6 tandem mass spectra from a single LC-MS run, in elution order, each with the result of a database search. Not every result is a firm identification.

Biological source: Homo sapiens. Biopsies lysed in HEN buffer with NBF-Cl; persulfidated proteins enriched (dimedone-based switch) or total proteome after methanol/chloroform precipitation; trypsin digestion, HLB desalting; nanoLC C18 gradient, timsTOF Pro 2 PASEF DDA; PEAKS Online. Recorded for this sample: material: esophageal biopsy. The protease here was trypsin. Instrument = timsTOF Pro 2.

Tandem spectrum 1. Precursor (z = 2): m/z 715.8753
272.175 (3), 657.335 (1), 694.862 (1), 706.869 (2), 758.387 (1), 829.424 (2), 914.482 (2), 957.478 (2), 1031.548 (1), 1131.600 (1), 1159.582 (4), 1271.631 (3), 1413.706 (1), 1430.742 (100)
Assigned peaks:
272.175  y2
706.869  precursor-H2O²⁺
758.387  y6-NH3
829.424  y7-NH3
957.478  y8-NH3
1159.582  b10
1430.742  precursor
Candidate peptides:
1. TNQIQAAFREPR: 60%

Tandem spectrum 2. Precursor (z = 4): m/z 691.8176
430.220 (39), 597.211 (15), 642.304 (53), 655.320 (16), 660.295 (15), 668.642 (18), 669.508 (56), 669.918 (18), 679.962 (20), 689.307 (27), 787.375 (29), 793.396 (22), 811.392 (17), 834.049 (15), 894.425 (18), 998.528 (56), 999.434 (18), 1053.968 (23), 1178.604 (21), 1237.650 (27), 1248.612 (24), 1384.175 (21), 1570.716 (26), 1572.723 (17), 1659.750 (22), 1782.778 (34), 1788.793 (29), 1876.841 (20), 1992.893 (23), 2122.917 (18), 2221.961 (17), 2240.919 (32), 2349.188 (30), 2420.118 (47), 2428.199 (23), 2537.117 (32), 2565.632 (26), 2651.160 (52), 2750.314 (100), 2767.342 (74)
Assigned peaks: -
Candidate peptides: none found

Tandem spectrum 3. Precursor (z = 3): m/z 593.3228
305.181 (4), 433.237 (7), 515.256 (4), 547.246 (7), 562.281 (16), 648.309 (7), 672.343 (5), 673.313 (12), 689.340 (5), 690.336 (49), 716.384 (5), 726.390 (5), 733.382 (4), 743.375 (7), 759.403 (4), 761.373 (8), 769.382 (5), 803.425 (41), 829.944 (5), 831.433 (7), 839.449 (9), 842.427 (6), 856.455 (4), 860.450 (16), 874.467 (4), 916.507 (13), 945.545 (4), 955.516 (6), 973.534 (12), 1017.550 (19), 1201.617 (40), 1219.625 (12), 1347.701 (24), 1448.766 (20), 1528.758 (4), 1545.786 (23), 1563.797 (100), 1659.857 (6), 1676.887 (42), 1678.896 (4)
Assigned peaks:
305.181  y3
433.237  y4
562.281  y5
673.313  y6-NH3
690.336  y6
803.425  y7
831.433  y14-NH3²⁺
916.507  y8
1017.550  y9
1678.896  y14
Candidate peptides:
1. VLETKW[+3.9949]TLLQEQGTK: 70%

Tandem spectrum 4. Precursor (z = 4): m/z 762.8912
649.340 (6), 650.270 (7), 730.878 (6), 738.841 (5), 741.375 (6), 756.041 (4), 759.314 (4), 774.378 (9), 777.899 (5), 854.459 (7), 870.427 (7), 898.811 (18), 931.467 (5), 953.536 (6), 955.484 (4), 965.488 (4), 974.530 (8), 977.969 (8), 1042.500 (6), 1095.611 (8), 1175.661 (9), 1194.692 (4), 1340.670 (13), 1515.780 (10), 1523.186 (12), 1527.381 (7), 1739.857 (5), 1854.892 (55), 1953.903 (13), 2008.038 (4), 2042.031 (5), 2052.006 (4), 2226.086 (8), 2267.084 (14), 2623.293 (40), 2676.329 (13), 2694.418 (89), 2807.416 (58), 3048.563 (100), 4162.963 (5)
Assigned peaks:
730.878  y26⁴⁺
870.427  y15²⁺
1095.611  b11
1194.692  b12
1340.670  y11
1739.857  y15
1854.892  y16
2623.293  y23
2676.329  y24-H2O
2807.416  y25
3048.563  precursor
Candidate peptides:
1. AGLLAGDRLVEVN[+0.9840]GENVEKETHQQVVSR: 50%

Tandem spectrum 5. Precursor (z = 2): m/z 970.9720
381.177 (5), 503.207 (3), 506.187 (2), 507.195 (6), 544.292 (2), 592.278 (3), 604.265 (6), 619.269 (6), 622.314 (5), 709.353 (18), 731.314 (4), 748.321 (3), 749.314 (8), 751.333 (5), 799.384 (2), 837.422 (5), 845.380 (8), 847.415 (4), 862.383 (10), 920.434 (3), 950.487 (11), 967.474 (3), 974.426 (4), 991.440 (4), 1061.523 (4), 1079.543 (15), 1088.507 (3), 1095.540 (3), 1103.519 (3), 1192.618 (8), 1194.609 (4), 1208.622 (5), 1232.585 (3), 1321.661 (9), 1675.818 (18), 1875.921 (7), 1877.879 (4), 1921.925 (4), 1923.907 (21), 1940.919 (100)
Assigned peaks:
381.177  y3
507.195  b4
622.314  y5
709.353  y6
731.314  b6-H2O
749.314  b6
837.422  y7
845.380  b7-NH3
862.383  b7
920.434  y15²⁺
950.487  y8
974.426  b8-NH3
991.440  b8
1061.523  y9-H2O
1079.543  y9
1192.618  y10
1232.585  b10
1321.661  y11
1940.919  precursor
Candidate peptides:
1. TM[+31.9898]QNLEIELQSQLSM[+15.9949]K: 85%
Formula: C79H137N21O31S2
Intensity explained: 67%
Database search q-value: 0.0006
From protein: Keratin, type I cytoskeletal 14 (KRT14, P02533)

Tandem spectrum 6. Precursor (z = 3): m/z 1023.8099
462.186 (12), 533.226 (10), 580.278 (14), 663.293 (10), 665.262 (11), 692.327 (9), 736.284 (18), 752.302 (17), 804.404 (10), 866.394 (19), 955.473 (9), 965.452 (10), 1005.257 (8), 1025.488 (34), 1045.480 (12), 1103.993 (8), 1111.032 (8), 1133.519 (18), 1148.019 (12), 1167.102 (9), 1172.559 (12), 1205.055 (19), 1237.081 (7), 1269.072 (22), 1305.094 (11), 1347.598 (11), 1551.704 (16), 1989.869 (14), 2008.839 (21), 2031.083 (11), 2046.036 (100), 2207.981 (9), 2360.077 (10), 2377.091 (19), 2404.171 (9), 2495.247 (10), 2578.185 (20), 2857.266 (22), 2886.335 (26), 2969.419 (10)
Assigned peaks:
665.262  y5
752.302  y6
804.404  b7
1025.488  y18²⁺
1133.519  y20²⁺
1347.598  y24²⁺
1989.869  b18-NH3
2857.266  y25
Candidate peptides:
1. VLYDAELSQ[+0.9840]MQTHVSDTSVVLSM[+15.9949]DNNR: 35%
2. VLYDAELSQMQ[+0.9840]THVSDTSVVLSM[+15.9949]DNNR: 10%
The peaks do not settle the modification site.